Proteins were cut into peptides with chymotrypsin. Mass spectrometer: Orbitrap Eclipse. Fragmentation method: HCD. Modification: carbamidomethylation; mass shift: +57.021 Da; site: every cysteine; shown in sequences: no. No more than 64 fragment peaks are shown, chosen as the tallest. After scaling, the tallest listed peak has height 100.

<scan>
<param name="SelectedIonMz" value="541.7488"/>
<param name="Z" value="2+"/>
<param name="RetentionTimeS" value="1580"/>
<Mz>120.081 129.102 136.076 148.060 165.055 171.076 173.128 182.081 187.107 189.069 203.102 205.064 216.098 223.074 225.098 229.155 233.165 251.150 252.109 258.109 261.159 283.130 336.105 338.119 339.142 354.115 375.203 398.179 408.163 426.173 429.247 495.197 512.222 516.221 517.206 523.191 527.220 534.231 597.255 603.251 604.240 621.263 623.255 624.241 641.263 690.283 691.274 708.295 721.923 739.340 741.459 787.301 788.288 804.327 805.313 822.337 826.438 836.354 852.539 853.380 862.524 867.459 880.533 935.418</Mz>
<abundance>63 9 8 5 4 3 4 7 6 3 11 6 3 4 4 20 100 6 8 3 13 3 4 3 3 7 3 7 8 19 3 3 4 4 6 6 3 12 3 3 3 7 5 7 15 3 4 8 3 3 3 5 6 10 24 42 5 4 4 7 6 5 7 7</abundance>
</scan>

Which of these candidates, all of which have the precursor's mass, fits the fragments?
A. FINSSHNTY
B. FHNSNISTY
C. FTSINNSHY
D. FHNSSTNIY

A.

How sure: almost certain, 99%
Assigned peaks:
  120.081 Imm-F
  136.076 Imm-Y
  182.081 y1
  216.098 NT internal
  225.098 SH internal
  233.165 a2
  252.109 HN internal
  261.159 b2
  283.130 y2
  339.142 SHN internal
  375.203 b3
  426.173 NSSH internal
  516.221 y4-H2O
  517.206 y4-NH3
  534.231 y4
  603.251 y5-H2O
  604.240 y5-NH3
  621.263 y5
  690.283 y6-H2O
  691.274 y6-NH3
  708.295 y6
  804.327 y7-H2O
  805.313 y7-NH3
  822.337 y7
  935.418 y8